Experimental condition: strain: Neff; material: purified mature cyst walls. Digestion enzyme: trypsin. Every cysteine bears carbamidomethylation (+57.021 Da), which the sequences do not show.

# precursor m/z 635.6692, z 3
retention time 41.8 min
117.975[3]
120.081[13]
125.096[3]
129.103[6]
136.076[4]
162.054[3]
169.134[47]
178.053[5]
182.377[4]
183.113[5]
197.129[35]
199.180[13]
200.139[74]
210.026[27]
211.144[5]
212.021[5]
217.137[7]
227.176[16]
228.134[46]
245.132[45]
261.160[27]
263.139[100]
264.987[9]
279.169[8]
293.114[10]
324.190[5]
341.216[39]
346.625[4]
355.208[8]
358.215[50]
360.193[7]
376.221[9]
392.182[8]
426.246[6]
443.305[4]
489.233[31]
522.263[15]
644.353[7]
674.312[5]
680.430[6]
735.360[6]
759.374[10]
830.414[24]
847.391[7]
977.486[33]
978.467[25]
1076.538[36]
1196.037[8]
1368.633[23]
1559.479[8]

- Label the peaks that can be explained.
  355.208  y3
426.246  y4
644.353  y6
759.374  y7
830.414  y8
977.486  y9
1076.538  y10
1368.633  y12
522.263  y14+++
228.134  b2
341.216  b3
129.103  y1-H2O
324.190  b3-NH3
200.139  a2
360.193  internal-PVY
392.182  internal-VYE
489.233  internal-PVYE
120.081  imm. F
136.076  imm. Y

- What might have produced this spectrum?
  NLIPVYEVFADAFAHAK (0.99)